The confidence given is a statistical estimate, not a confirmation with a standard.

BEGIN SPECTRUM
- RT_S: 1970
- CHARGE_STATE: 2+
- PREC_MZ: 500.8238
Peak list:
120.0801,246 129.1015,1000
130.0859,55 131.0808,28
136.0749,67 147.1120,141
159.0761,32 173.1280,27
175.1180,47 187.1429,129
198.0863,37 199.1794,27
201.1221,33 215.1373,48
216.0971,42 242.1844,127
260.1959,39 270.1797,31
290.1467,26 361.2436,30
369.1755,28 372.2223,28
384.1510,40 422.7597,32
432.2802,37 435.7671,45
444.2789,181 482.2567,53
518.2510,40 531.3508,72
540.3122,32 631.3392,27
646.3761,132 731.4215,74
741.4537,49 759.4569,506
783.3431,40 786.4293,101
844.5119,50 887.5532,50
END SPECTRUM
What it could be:
#1 LKLDVATIK | 0.99
Molecular formula: C46H85N11O13; Calculated monoisotopic mass: 999.6328 Da; Share of listed intensity explained: 64%; From protein: Tat-binding homolog 7 (lex-1, P54816); Order not fixed by the main ion series: none
Fragment annotation:
y1-H2O	129.1015
y1-NH3	130.0859
y1	147.1120
b2	242.1844
y2	260.1959
y3	361.2436
y4	432.2802
y8-NH3++	435.7671
y8++	444.2789
y5	531.3508
y6	646.3761
b7	741.4537
y7	759.4569
y8	887.5532

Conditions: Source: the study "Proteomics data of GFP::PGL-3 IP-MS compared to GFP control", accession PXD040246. Sample from Caenorhabditis elegans. The sample: material: embryos; treatment: heat stress (26 °C); extract: GFP-Trap immunoprecipitation. The peptides come from proteins digested with trypsin. Measured on Orbitrap Exploris 480 (HCD).